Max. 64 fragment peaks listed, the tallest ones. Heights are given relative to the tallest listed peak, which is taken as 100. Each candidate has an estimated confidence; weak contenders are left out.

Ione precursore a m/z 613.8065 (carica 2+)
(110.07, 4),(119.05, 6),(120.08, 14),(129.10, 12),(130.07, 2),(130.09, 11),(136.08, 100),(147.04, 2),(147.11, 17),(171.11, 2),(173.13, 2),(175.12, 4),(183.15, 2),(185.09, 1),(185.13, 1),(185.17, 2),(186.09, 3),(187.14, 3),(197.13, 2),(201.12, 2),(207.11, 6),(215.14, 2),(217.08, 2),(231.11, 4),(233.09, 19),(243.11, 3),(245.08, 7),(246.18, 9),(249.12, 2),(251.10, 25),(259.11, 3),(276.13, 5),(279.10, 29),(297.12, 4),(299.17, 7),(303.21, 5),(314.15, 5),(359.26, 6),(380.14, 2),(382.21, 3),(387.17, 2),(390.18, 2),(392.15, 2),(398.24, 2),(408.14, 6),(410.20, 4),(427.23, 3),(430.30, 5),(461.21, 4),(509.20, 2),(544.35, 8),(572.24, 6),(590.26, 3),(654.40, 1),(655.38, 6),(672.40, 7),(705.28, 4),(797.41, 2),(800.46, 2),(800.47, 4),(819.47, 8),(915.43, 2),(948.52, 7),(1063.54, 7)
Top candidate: YDEFQNALVK
Conf.: 99%
Runners-up: none
Mods: none; Chemical formula: C56H83N13O18; Monoisotopic mass: 1225.5979 Da; Precursor error: +0.4 ppm
Marked peaks: 136.08 (imm. Y), 279.10 (b2+), 251.10 (a2+), 147.11 (y1+), 120.08 (imm. F), 129.10 (y1-H2O+), 130.09 (y1-NH3+), 246.18 (y2+), 544.35 (y5+), 819.47 (y7+), 245.08 (int(DE)), 672.40 (y6+), 1063.54 (y9+), 948.52 (y8+), 299.17 (int(NAL)), 408.14 (b3+), 655.38 (y6-NH3+), 359.26 (y3+), 430.30 (y4+), 276.13 (int(FQ)), 314.15 (int(QNA)), 461.21 (int(FQNA)), 243.11 (int(QN)), 427.23 (int(QNAL)), 186.09 (int(NA)), 380.14 (a3+), 398.24 (int(NALV)), 217.08 (int(DE-CO)), 390.18 (int(FQN)), 392.15 (int(DEF)), 185.13 (int(AL))

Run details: Species listed for the study: Spodoptera frugiperda and Trichoplusia ni. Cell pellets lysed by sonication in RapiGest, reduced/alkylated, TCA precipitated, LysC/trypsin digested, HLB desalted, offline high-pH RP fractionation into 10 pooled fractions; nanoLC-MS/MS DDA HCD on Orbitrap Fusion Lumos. Digestion: trypsin. Where isotope peaks gave a fragment's charge, it was converted to its singly charged m/z.